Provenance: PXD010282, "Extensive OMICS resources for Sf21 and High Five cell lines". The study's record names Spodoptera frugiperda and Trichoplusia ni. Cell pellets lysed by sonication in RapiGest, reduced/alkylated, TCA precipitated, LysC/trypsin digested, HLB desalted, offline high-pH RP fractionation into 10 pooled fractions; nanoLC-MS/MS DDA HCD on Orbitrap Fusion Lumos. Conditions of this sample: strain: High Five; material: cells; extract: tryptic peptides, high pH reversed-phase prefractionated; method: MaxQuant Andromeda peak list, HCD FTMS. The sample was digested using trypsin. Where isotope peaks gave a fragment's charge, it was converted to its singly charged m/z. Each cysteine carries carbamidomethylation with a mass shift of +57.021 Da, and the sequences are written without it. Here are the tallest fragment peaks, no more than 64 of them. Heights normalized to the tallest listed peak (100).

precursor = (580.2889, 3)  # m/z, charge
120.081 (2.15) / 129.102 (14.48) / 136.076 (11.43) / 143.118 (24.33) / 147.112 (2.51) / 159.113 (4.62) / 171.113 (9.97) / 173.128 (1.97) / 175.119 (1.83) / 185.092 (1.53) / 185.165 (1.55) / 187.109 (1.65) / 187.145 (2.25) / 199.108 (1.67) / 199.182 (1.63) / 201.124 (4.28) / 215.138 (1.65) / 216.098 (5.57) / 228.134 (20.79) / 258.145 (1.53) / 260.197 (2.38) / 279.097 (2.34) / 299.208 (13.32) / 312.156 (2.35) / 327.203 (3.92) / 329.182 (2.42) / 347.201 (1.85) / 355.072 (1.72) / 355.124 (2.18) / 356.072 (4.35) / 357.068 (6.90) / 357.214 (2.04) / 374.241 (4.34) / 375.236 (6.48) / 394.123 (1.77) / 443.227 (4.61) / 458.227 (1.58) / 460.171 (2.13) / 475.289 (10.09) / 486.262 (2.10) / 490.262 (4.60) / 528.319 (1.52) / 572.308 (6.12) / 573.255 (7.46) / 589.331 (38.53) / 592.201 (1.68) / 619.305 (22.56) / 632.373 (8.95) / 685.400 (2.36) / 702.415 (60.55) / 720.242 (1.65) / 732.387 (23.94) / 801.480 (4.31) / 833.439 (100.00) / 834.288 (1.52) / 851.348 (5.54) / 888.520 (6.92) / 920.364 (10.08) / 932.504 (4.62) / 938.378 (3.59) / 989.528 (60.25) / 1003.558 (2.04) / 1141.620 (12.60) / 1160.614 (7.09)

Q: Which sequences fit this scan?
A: LSEQDYDSVLNTNLK, probability 99%

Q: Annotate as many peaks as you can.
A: 702.415 is y6 | 589.331 is y5 | 129.102 is y1-H2O | 136.076 is immonium Y | 475.289 is y4 | 920.364 is b8-H2O | 573.255 is b5 | 888.520 is y8 | 572.308 is y5-NH3 | 851.348 is b7 | 443.227 is internal LNTN | 374.241 is y3 | 801.480 is y7 | 201.124 is b2 | 327.203 is internal VLN | 938.378 is b8 | 147.112 is y1 | 329.182 is internal LNT | 260.197 is y2 | 685.400 is y6-NH3 | 312.156 is b3-H2O | 460.171 is internal SEQD | 357.214 is y3-NH3 | 1003.558 is y9 | 173.128 is a2 | 394.123 is internal DYD | 458.227 is b4

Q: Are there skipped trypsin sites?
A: None.